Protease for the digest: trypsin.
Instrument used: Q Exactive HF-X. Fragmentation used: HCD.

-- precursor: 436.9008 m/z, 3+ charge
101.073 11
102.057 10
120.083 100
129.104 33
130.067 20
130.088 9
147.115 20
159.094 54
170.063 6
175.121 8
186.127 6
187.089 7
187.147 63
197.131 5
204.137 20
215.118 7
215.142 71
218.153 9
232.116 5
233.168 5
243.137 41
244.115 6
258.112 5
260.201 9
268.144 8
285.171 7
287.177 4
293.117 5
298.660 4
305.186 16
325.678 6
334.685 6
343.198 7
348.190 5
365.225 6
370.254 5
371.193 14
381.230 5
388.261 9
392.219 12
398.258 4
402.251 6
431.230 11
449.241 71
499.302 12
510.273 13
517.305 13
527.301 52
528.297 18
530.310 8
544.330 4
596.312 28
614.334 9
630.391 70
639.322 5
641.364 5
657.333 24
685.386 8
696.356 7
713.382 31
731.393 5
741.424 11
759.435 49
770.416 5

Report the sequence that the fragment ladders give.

The precursor, m/z 436.9008 with charge state 3+, has neutral mass 1307.681 Da.

Starting from water plus a proton (19.018), the y series reads from the C-terminus:
y1 147.115: +128.097 = K
y2 204.137: +57.022 = G
y3 305.186: +101.049 = T
y4 392.219: +87.033 = S
y5 449.241: +57.022 = G
y6 596.312: +147.071 = F
How far from the last y ion to MH+? 712.38 = unidentified residues

b series (read from the N-terminus; start 1.007, a proton):
b2 285.171: +284.164 = a gap (could be Q + R, in either order)
b3 398.258: +113.087 = L/I
b4 527.301: +129.043 = E
b5 713.382: +186.081 = W

Together the steps give {284.164}LEWFGSTGK, with each open stretch written as its mass. Each L may be isoleucine.

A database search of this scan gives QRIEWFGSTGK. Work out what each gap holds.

QR weighs 284.160, for the gap of 284.164.
The whole peptide comes to 1307.662 Da, against 1307.681 measured.

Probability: 99%
Fragment annotation:
101.073: a1+
102.057: imm. E
120.083: imm. F
129.104: y1-H2O+
130.088: y1-NH3+
147.115: y1+
159.094: imm. W
186.127: y2-H2O+
204.137: y2+
215.142: internal-IE-CO
243.137: internal-IE
268.144: b2-NH3+
285.171: b2+
287.177: y3-H2O+
298.660: y6++
305.186: y3+
348.190: b5-H2O++
381.230: b3-NH3+
392.219: y4+
398.258: b3+
431.230: y5-H2O+
449.241: y5+
499.302: a4+
510.273: b4-NH3+
527.301: b4+
596.312: y6+
685.386: a5+
696.356: b5-NH3+
713.382: b5+